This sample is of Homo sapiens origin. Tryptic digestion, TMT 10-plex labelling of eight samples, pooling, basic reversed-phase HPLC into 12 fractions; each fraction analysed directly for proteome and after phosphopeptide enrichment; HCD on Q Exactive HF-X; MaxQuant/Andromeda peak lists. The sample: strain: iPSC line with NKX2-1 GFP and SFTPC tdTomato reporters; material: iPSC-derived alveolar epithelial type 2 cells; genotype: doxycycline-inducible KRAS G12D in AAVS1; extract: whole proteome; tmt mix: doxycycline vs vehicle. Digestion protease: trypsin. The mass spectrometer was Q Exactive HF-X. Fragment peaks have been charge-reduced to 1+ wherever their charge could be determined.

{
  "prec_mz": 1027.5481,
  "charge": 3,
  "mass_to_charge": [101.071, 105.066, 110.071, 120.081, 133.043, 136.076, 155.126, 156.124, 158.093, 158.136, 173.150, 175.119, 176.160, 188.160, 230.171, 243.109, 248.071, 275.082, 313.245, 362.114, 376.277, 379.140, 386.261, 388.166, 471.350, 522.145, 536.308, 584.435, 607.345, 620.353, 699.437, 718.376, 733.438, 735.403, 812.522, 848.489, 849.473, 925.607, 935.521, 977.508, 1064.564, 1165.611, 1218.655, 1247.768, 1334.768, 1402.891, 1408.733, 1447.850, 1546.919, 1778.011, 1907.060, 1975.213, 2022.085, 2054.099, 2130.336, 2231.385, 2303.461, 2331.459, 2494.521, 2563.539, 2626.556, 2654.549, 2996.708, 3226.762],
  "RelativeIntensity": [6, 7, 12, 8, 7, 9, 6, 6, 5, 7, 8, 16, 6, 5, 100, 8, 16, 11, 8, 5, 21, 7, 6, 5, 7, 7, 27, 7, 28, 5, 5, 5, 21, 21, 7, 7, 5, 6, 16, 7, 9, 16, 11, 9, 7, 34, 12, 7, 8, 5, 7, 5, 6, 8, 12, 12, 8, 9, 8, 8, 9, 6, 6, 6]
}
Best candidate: SC(+57.02)NC(+57.02)LLLK(+229.16)VNQIGSVTESLQAC(+57.02)K(+229.16)
Chance of being right: 99%
Molecular formula: C124[13C]8H228N34[15N]2O41S3 | Precursor mass error: -0.3 ppm | Bond coverage: 13 of 22 | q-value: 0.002 | Protein's organism: Homo sapiens | Order taken from the database: S1-C2, L5-K8, V9-I12, G13-V15
Labelled peaks:
376.28,y1
536.31,y2
607.35,y3
735.40,y4
848.49,y5
935.52,y6
1064.56,y7
1165.61,y8
1408.73,y11
248.07,b2
362.11,b3
522.15,b4
1218.66,b8
718.38,y4-NH3
388.17,int. NC(+57.02)L
584.44,int. LLK(+229.16)
699.44,int. K(+229.16)VNQ
101.07,Imm-Q
133.04,Imm-C(cam)
230.17,tag ion